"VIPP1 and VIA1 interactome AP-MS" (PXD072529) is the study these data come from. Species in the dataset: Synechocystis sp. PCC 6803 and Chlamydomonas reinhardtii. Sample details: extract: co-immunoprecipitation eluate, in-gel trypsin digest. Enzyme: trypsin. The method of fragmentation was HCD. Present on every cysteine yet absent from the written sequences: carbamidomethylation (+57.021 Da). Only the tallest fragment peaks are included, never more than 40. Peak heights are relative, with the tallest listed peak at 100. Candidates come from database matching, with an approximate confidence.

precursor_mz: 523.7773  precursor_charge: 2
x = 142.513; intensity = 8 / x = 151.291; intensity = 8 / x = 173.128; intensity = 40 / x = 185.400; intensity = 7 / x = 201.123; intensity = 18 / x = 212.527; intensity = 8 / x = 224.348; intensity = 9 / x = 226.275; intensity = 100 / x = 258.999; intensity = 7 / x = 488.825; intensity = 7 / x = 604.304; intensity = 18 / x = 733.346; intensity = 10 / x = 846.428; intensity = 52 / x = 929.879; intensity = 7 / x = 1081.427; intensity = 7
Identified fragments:
604.30 y5
733.35 y6
846.43 y7
201.12 b2
173.13 a2
Best hit: TVLEAQETR (0.90)
Theoretical neutral mass: 1045.5404 Da; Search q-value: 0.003; Precursor neutral mass: 1045.540 Da; Residues whose order the peaks leave open: T1-V2, A5-R9